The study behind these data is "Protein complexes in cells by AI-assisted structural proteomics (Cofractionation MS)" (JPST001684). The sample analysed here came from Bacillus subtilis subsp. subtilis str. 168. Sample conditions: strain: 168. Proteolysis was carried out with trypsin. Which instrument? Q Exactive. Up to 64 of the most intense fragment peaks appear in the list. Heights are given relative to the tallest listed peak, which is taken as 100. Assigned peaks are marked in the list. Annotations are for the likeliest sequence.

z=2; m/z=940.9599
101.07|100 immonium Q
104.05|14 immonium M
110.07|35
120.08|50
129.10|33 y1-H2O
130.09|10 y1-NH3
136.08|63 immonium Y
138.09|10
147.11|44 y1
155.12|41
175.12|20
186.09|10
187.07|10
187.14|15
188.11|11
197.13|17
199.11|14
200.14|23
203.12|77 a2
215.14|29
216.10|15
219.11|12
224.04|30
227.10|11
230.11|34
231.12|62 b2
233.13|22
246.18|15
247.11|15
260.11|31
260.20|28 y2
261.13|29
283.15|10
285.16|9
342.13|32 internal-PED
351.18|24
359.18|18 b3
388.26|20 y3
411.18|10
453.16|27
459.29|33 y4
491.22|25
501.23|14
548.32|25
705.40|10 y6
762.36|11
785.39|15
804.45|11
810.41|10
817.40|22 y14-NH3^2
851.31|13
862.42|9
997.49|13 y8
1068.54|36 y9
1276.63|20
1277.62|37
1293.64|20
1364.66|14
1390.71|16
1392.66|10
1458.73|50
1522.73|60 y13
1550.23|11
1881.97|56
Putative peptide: VMQPEDLAEYM[+15.9949]VAQLK
Probability correct: 99%
Other candidates: none
Mods: oxidation on M11
Elemental formula: C82H133N19O27S2
Calculated mass: 1879.9060 Da
Precursor error: -0.4 ppm
Cleavages seen: 9 of 15
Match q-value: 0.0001
Neutral mass: 1879.905 Da